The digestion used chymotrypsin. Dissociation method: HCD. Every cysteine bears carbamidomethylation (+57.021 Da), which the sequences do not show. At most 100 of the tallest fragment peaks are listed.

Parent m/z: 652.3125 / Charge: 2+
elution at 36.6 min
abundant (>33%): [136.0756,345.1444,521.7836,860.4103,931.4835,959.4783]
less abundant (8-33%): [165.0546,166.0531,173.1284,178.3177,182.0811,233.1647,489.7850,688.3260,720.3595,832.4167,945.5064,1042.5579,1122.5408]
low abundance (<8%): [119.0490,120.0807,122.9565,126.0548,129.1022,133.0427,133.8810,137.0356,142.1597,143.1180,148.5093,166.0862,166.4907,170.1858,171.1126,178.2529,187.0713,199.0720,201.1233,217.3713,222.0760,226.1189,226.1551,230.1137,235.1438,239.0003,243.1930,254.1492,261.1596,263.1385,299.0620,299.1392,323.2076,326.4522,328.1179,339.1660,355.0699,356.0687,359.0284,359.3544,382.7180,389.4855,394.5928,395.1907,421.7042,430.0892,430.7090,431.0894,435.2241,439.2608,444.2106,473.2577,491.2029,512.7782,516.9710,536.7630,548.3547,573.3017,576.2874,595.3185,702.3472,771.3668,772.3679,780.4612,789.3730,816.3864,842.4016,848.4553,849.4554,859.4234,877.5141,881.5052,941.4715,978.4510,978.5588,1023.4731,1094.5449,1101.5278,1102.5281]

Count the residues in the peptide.
11 residues.

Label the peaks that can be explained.
mz,ion
182.0811,y1 +Y
345.1444,y2 +Y
444.2106,y3 +V
201.1233,b2 +SL
573.3017,b5 +RSE
688.3260,b6 +D
789.3730,b7 +T
395.1907,b7^2
860.4103,b8 +A
430.7090,b8^2
959.4783,b9 +V
1122.5408,b10 +Y
771.3668,b7-18
842.4016,b8-18
421.7042,b8-18^2
941.4715,b9-18
173.1284,a2
832.4167,a8
931.4835,a9
1094.5449,a10
143.1180,internal AV-28
171.1126,internal AV
235.1438,internal VY-28
263.1385,internal VY
435.2241,internal TAVY
136.0756,immonium Y

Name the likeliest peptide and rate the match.
SLRSEDTAVYY
How sure: confident, 99%

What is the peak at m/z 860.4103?
m/z 860.4103 corresponds to b8, i.e. the first 8 residues (SLRSEDTA), charge 1+.

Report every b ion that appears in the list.
b2, b5, b6, b7, b8, b9 and b10.

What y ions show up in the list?
y1, y2 and y3.